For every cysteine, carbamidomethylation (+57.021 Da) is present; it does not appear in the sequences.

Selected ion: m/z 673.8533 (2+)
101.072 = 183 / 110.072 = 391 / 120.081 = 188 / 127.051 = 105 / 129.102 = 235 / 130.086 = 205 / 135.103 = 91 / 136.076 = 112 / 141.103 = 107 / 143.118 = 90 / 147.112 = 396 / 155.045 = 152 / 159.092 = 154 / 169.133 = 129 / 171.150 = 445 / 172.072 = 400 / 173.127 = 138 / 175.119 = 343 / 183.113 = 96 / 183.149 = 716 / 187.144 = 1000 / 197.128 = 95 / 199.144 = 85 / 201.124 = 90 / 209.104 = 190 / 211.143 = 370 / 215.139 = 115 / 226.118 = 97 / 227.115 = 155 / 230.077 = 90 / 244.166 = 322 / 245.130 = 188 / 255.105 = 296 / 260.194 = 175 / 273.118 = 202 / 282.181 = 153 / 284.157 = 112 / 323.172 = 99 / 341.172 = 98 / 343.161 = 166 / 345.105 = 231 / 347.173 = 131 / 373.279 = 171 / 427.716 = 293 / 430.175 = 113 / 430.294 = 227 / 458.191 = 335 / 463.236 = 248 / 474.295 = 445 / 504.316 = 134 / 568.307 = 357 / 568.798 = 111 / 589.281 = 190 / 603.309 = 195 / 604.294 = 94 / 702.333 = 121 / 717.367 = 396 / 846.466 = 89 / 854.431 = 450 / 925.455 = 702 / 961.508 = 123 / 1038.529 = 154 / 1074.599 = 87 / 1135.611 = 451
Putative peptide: GNTLDNDIMLIK, 99%
Formula: C57H99N15O20S
Cleavages seen: 8 of 11
Protein match: Trypsin (P00761)
Location: 86-97
Organism: Sus scrofa
Measured neutral mass: 1345.692 Da
Ion assignments: b2 = 172.072; y1 = 147.112; b3-H2O = 255.105; y1-H2O = 129.102; y1-NH3 = 130.086; b3 = 273.118; y2 = 260.194; y3 = 373.279; b2-NH3 = 155.045; y4 = 504.316; y8 = 961.508; y7 = 846.466; y9 = 1074.599

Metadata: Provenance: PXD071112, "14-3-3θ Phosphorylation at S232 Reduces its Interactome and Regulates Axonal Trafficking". The sample comes from Mus musculus. Conditions of this sample: material: cerebral cortex; genotype: Cre control; sex: male; time: 3 months of age; extract: anti-14-3-3θ immunoprecipitation. Proteins were proteolysed with trypsin. Spectra were recorded on LTQ Orbitrap Velos using HCD fragmentation.